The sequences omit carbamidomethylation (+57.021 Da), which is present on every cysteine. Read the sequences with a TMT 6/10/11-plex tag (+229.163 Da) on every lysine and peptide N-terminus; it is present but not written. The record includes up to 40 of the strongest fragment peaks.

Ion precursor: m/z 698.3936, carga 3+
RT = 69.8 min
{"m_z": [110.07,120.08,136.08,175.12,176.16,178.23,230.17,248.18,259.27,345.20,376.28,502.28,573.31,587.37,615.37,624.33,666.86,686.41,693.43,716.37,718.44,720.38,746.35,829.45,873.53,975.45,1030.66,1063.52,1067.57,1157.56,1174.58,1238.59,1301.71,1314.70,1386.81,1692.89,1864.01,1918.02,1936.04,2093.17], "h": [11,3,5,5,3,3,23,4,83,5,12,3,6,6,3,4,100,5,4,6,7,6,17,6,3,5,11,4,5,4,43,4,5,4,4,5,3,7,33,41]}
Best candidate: DVEFVEDSKQGIIR
ID confidence: 90%
Chemical formula: C87[13C]8H155N21[15N]2O29
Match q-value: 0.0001
Precursor neutral mass: 2092.159 Da
Order taken from the database: V2-E3, V5-D7, S8-G11
Peak identities: immonium F (120.08) | y1 (175.12) | intact tag (230.17) | b1 (345.20) | b3 (573.31) | b4 (720.38) | y7 (1030.66) | b7 (1063.52) | b11 (1692.89) | p (2093.17)

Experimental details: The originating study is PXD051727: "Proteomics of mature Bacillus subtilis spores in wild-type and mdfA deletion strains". The sample was sourced from Bacillus subtilis PY79. Digestion of the proteins employed trypsin. MS used: Orbitrap Fusion.